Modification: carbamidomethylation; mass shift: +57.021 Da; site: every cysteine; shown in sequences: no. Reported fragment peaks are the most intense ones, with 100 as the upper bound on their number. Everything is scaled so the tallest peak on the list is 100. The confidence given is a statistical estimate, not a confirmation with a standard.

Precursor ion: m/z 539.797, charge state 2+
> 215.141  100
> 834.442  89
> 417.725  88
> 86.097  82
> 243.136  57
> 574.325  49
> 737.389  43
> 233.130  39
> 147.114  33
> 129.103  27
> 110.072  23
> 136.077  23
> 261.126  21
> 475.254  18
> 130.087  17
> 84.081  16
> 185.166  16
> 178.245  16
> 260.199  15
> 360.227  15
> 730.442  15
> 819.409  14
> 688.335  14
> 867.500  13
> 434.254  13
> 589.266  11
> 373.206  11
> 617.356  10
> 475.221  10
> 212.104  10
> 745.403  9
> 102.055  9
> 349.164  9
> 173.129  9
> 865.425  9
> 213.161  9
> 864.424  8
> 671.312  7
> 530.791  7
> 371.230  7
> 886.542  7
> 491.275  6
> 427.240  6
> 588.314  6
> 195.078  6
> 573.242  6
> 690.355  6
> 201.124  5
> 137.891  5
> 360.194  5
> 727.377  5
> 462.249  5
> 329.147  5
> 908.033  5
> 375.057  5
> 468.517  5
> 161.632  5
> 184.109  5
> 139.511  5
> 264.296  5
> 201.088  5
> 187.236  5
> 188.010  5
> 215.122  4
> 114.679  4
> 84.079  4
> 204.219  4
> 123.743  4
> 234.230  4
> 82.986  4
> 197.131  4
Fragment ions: [(147.114, "y1 +K"), (260.199, "y2 +I"), (617.356, "y5 +LDE"), (730.442, "y6 +I"), (867.500, "y7 +H"), (434.254, "y7²⁺"), (491.275, "y8²⁺ +N"), (212.104, "b2 +PN"), (349.164, "b3 +H"), (462.249, "b4 +I"), (690.355, "b6 +LD"), (819.409, "b7 +E"), (129.103, "y1-H2O"), (130.087, "y1-NH3"), (371.230, "y3-H2O"), (195.078, "b2-NH3"), (184.109, "a2"), (530.791, "prec-H2O²⁺"), (84.081, "immonium K-NH3"), (86.097, "immonium L/I"), (102.055, "immonium E"), (110.072, "immonium H")]
Peptide call: PNHILDEIK
Probability: 99%
Modifications: none
Monoisotopic mass: 1077.5819 Da
Intensity explained: 30%
Bond coverage: 7 of 8
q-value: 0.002
Termini: one end was not made by the enzyme

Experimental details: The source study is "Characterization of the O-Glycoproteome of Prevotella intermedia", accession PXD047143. Species of origin: Prevotella intermedia ATCC 25611 = DSM 20706. Conditions of this sample: strain: ATCC 25611. The proteins had been digested by trypsin. The experiment used Orbitrap Fusion Lumos as its mass spectrometer.